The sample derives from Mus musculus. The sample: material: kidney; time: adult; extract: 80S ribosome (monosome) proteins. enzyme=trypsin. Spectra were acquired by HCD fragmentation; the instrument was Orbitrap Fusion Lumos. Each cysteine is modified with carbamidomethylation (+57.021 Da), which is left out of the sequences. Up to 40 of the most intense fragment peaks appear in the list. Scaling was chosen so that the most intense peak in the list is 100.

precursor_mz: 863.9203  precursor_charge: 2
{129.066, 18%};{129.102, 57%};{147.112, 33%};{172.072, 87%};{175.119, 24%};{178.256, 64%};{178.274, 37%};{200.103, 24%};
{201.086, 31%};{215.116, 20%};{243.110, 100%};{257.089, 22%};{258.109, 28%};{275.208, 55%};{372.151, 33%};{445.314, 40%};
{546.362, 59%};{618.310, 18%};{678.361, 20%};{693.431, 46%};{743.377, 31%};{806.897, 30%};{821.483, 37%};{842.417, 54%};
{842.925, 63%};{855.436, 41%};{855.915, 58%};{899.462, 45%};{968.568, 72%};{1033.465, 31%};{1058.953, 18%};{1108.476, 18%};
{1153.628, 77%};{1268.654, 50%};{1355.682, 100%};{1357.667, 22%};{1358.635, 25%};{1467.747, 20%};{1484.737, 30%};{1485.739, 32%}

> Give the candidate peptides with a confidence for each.
(carb)-AGAESDGQFQFTGIKK
Posterior probability: 85%
Competing matches: none

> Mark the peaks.
129.07 is int GA, 129.10 is y1-H2O, 147.11 is y1, 172.07 is b2, 201.09 is int AE, 215.12 is a3, 243.11 is b3, 258.11 is int GAE, 275.21 is y2, 372.15 is b4, 445.31 is y4, 546.36 is y5, 678.36 is y12^2, 693.43 is y6, 806.90 is y15^2, 821.48 is y7, 968.57 is y8, 1153.63 is y10, 1268.65 is y11, 1355.68 is y12, 1484.74 is y13, 1485.74 is y13 iso1